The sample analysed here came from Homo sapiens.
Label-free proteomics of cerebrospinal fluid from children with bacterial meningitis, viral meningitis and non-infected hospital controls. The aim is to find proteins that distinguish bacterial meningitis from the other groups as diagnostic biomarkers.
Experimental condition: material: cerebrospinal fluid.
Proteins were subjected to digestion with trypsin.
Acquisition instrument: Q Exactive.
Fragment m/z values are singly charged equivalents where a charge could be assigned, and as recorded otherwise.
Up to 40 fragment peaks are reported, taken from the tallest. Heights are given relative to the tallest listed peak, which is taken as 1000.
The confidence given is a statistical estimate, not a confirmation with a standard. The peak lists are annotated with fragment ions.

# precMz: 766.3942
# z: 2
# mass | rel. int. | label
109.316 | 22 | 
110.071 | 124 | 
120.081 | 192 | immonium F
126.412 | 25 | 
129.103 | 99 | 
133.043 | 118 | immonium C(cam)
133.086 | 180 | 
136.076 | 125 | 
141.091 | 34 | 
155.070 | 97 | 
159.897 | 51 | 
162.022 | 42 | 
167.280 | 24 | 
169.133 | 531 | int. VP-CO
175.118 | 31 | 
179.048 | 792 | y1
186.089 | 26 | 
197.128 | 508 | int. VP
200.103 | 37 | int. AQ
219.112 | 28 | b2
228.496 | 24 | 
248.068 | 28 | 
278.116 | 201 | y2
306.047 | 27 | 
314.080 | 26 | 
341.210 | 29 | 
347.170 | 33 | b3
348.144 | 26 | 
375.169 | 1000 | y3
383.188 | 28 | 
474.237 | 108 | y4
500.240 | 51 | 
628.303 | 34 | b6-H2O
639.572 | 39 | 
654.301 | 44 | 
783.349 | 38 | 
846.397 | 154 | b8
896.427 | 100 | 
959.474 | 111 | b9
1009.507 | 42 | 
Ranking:
#1 FAQGEIEAIVVPVC[+57.0215]: almost certain, 99%
Modified residues: carbamidomethylation on C14
Precursor mass error: -0.9 ppm
Explained intensity: 74%
Protein match: Interleukin-6 receptor subunit beta (IL6ST, P40189)
Location: 613-626
Protein's organism: Homo sapiens
Measured neutral mass: 1530.774 Da